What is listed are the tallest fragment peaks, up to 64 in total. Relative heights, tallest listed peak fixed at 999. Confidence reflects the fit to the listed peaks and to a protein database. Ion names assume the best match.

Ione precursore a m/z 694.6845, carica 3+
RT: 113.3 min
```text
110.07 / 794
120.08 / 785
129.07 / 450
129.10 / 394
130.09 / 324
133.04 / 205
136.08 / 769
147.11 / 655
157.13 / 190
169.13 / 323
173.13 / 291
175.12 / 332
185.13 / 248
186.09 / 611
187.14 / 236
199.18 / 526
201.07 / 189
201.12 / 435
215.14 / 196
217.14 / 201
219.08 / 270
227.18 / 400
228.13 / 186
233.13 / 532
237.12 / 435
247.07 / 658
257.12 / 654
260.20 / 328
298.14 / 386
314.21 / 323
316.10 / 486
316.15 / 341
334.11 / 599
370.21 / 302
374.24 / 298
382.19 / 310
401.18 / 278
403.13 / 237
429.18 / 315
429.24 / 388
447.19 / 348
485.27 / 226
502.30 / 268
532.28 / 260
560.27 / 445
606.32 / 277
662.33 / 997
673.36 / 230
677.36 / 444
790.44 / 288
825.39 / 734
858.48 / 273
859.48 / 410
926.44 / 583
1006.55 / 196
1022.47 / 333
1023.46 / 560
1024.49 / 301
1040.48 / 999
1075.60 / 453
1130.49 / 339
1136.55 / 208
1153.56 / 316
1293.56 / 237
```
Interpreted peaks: y1 = 147.11, y2 = 260.20, y3 = 374.24, y4 = 502.30, y5 = 662.33, y6 = 825.39, y7 = 926.44, y8 = 1040.48, y9 = 1153.56, b2 = 247.07, b3 = 334.11, b4 = 447.19, b5 = 560.27, b6 = 673.36, y1-H2O = 129.10, y1-NH3 = 130.09, y4-NH3 = 485.27, y8-H2O = 1022.47, y8-NH3 = 1023.46, y9-NH3 = 1136.55, b3-H2O = 316.10, b4-H2O = 429.18, a2 = 219.08, int. AG = 129.07, int. IA-CO = 157.13, int. SL-CO = 173.13, int. IA = 185.13, int. GQ = 186.09, int. LL-CO = 199.18, int. SL = 201.12, int. LL = 227.18, int. IN = 228.13, int. AGQ = 257.12, int. DSL-H2O = 298.14, int. SLL = 314.21, int. DSL = 316.15, int. IAGQ = 370.21, int. DSLL = 429.24, imm C(cam) = 133.04, imm Y = 136.08
Best candidate: MDSLLIAGQINTYC(+57.02)QNIK
Assignment confidence: 0.99
PTMs: carbamidomethylation on C14
Backbone bonds with an ion: 14 of 17
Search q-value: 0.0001
From protein: Eukaryotic translation initiation factor 3 subunit H (Eif3h, Q91WK2)
Protein's organism: Mus musculus
Neutral mass: 2081.032 Da
Order not shown by the fragments: M1-D2, A7-Q9

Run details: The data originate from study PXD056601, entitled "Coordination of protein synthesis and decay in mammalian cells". Source organism: Mus musculus. For digestion, trypsin was used. Tandem mass spectra were obtained on Orbitrap Exploris 480 by means of HCD fragmentation.